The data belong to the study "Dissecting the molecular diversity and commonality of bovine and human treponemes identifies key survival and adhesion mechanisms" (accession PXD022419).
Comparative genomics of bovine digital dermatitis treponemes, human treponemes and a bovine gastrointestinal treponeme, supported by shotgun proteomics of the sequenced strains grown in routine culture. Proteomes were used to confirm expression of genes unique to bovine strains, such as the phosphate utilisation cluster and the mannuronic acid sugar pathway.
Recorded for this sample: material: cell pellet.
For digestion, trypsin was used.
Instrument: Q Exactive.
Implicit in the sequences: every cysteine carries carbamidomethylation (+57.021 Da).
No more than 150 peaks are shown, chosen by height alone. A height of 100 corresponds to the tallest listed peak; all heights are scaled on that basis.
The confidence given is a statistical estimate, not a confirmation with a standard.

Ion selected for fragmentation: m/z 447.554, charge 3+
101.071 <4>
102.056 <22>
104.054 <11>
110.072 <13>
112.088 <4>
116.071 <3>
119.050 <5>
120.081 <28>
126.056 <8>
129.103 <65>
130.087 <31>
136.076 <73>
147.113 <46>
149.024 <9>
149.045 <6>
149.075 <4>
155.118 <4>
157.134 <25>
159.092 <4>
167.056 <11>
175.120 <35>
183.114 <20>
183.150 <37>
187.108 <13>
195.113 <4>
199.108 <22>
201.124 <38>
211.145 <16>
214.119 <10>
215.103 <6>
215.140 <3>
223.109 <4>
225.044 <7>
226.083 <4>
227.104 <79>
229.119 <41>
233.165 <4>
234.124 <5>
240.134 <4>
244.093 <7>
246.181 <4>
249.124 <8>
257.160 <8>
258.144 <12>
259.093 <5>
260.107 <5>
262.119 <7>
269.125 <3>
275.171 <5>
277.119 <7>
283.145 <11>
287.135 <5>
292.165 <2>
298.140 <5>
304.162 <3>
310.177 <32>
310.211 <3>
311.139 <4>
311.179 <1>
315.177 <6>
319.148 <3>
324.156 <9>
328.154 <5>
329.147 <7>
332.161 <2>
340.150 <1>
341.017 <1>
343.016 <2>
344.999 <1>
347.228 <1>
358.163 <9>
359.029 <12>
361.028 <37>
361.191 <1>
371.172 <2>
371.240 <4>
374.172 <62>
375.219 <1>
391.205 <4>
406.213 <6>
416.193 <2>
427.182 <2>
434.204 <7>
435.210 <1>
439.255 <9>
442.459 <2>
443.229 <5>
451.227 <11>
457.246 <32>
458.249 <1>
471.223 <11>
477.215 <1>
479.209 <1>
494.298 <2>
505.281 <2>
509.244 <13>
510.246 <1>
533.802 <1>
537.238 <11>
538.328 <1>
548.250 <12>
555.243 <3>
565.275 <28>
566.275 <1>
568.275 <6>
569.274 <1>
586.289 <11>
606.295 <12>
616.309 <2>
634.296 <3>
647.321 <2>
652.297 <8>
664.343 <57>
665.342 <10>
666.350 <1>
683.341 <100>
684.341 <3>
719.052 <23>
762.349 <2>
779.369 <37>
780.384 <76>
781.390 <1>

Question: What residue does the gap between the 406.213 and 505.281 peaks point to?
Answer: The two peaks differ by 99.068; this matches valine (V), residue mass 99.068.

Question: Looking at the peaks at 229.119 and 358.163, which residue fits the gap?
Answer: The residue matching the gap of 129.044 is glutamate (E), residue mass 129.043.

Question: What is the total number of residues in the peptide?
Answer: 11 residues long.

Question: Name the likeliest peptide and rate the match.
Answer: VEEVSYEVMQK (0.99)

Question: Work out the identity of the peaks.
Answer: 101.071 -> immonium Q; 102.056 -> immonium E; 104.054 -> immonium M; 129.103 -> y1-H2O; 130.087 -> y1-NH3; 136.076 -> immonium Y; 147.113 -> y1; 201.124 -> a2; 229.119 -> b2; 257.160 -> y2-H2O; 258.144 -> y2-NH3; 275.171 -> y2; 340.150 -> b3-H2O; 358.163 -> b3; 406.213 -> y3; 434.204 -> y7-NH3 2+; 505.281 -> y4; 616.309 -> y5-H2O
Probably mixed in: IDVNFER [z=2] - 175.120 -> y1; 304.162 -> y2; 451.227 -> y3; 565.275 -> y4; 664.343 -> y5; 779.369 -> y6